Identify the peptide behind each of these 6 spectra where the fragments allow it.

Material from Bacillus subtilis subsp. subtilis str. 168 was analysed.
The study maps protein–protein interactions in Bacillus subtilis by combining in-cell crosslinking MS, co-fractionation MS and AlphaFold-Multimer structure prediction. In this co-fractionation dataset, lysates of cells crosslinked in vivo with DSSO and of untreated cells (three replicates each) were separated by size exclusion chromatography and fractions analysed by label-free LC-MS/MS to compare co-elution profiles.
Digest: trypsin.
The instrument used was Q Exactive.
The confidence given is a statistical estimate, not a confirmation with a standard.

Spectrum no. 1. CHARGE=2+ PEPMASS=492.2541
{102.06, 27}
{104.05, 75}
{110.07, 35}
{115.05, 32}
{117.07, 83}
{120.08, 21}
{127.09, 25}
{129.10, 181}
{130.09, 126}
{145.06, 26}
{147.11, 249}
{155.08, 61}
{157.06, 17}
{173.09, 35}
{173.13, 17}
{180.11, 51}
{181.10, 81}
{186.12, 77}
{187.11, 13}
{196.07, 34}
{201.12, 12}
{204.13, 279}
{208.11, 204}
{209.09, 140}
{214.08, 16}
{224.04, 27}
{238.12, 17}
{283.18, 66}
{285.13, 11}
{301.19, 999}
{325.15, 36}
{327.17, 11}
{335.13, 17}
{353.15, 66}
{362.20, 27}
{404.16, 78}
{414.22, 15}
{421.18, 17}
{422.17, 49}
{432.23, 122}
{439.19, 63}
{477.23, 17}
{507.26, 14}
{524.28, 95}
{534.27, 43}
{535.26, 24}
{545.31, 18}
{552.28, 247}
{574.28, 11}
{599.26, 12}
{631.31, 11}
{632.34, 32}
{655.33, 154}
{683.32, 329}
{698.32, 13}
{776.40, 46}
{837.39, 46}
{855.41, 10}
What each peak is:
147.11  y1 +K
204.13  y2 +G
301.19  y3 +P
432.23  y4 +M
545.31  y5 +I
632.34  y6 +S
439.19  b5
552.28  b6 +I
683.32  b7 +M
837.39  b9 +PG
129.10  y1-H2O
130.09  y1-NH3
186.12  y2-H2O
187.11  y2-NH3
283.18  y3-H2O
414.22  y4-H2O
208.11  b2-H2O
209.09  b2-NH3
335.13  b4-NH3
421.18  b5-H2O
422.17  b5-NH3
534.27  b6-H2O
535.26  b6-NH3
524.28  a6
655.33  a7
127.09  internal-PG-CO
155.08  internal-PG
157.06  internal-S(-18.01)S
173.13  internal-SI-CO
196.07  internal-GS(-18.01)S-H2O
201.12  internal-SI
214.08  internal-GS(-18.01)S
327.17  internal-GS(-18.01)SI
104.05  immonium M
Suggested sequence: QPGS(-18.01)SIMPGK [0.25]

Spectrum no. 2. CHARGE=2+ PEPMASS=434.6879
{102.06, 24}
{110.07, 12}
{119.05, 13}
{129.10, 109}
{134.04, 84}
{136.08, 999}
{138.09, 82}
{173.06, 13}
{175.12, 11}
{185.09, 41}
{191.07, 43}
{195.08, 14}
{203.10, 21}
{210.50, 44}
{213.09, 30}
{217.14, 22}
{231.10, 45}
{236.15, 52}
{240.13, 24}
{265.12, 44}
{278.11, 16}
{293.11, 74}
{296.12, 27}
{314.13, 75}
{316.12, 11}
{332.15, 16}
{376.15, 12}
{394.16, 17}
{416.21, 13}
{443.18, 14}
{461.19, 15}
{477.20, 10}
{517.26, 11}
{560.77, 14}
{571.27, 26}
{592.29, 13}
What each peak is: none
Suggested sequence: unidentified

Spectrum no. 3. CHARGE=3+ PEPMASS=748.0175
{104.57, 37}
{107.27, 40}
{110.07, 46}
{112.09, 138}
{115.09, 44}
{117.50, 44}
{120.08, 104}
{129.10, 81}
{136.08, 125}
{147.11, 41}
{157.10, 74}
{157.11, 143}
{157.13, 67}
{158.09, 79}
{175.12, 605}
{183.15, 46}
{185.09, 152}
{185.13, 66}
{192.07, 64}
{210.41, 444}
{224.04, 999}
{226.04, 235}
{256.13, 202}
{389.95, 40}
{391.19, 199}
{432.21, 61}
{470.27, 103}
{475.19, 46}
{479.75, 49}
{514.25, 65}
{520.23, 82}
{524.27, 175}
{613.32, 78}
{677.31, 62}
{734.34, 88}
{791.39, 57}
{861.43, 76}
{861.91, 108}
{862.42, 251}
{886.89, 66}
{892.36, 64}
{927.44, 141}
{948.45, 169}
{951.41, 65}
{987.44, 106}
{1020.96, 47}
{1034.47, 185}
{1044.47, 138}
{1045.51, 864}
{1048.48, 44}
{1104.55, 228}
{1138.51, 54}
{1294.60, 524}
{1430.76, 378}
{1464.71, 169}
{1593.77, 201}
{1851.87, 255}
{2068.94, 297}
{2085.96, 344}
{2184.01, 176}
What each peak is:
175.12  y1 +R
391.19  y3 +SE
520.23  y4 +E
892.36  y7 +NEE
1138.51  y9 +FV
1294.60  y10 +R
886.89  y14++
951.41  y15++ +E
2085.96  y17 +LA
470.27  b4
613.32  b5 +E(+14.02)
948.45  b8 +YGD
1104.55  b9 +R
1464.71  b12 +FVN
1593.77  b13 +E
861.91  b14++ +E
1851.87  b15 +E
1034.47  b17++ +SE
157.11  y1-H2O
158.09  y1-NH3
2068.94  y17-NH3
157.13  internal-LA-CO
185.13  internal-LA
112.09  immonium R-NH3
120.08  immonium F
136.08  immonium Y
Suggested sequence: RLAEE(+14.02)YGDRFVNEEESER [0.80]; else RLAEEYGD(+14.02)RFVNEEESER [0.05]
The doubt is over which residue is modified.
Source protein: Arginine--tRNA ligase (argS, P46906)
Residues: 213-230

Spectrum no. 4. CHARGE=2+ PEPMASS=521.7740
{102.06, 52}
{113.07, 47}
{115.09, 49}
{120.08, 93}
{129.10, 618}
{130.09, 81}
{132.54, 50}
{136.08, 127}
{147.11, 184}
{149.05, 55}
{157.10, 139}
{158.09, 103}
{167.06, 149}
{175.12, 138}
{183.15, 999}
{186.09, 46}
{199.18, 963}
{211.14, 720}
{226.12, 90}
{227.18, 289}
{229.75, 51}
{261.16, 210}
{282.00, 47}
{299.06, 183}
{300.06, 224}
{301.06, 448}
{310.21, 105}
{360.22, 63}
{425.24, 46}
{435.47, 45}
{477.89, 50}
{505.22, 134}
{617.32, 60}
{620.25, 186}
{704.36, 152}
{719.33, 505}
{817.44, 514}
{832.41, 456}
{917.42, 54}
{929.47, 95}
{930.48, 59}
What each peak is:
147.11  y1 +K
261.16  y2 +N
505.22  y4 +DQ(+0.98)
620.25  y5 +D
832.41  y7 +LV
211.14  b2 +LP
129.10  y1-H2O
130.09  y1-NH3
183.15  a2
310.21  internal-PLV
Suggested sequence: LPLVDDQ(+0.98)NK [0.90]; else LPLVDDQN(+0.98)K [0.05]
The doubt is over which residue is modified.
PTMs: deamidation on Q7
Chemical formula: C45H75N11O17
Matched intensity: 43%
Source protein: Inosine-5'-monophosphate dehydrogenase (guaB, P21879)
Residues: 186-194
Order taken from the database: L1-P2, L3-V4, D6-Q7

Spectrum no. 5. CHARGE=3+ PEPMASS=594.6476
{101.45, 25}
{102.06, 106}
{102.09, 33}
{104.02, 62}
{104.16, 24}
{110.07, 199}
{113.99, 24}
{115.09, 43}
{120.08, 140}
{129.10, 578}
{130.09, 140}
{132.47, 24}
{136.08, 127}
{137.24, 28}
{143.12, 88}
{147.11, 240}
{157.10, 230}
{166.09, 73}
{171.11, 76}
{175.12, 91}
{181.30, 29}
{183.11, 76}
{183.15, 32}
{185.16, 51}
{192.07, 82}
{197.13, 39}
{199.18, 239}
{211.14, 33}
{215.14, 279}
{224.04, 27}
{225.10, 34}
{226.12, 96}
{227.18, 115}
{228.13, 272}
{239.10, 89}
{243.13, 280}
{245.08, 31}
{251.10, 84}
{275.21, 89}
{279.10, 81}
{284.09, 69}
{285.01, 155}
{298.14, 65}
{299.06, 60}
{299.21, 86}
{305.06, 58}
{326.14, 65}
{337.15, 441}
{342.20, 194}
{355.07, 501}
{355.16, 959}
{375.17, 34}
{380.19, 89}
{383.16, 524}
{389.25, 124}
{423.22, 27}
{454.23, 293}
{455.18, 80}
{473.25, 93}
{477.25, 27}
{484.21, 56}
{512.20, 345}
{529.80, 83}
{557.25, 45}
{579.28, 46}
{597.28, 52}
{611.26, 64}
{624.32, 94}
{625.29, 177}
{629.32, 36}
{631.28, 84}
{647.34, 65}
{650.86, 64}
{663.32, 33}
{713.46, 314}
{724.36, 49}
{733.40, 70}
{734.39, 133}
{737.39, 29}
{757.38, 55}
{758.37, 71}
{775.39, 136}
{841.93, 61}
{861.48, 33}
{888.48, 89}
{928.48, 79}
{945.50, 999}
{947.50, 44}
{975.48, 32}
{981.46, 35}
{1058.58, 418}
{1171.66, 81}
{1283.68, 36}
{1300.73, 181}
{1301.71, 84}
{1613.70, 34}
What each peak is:
147.11  y1 +K
275.21  y2 +K
389.25  y3 +N
647.34  y5 +EE
775.39  y6 +Q
888.48  y7 +L
945.50  y8 +G
473.25  y8++
1058.58  y9 +I
529.80  y9++
1171.66  y10 +I
1300.73  y11 +E
650.86  y11++
841.93  y15++
157.10  b2 +VG
383.16  b4 +D(-18.01)E
611.26  b6 +VE
724.36  b7 +I
130.09  y1-NH3
629.32  y5-H2O
757.38  y6-H2O
758.37  y6-NH3
928.48  y8-NH3
1283.68  y11-NH3
129.10  a2
226.12  a3
355.16  a4
284.09  internal-GD(-18.01)E
326.14  internal-D(-18.01)EV
342.20  internal-VEI
455.18  internal-D(-18.01)EVE
102.06  immonium E
Suggested sequence: VGD(-18.01)EVEIIGLQEENKK [0.65]; else VGDE(-18.01)VEIIGLQEENKK [0.20]
The doubt is over which residue is modified.
Source protein: Elongation factor Tu (tuf, P33166)
Residues: 240-255

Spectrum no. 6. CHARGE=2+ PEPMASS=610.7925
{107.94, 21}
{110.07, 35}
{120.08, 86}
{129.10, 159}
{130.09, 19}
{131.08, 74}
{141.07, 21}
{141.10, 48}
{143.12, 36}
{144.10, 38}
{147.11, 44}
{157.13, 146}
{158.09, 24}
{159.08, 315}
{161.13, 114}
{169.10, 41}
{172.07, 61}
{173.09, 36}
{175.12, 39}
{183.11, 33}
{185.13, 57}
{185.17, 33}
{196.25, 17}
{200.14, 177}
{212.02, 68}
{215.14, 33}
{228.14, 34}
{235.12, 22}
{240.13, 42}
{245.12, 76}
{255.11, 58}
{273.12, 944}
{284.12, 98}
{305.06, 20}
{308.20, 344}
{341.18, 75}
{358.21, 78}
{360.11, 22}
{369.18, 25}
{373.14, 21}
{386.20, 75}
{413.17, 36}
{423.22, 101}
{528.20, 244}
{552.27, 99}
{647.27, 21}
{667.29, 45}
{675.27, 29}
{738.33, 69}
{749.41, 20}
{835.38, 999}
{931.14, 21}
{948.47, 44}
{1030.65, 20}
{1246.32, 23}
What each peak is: none
Suggested sequence: unidentified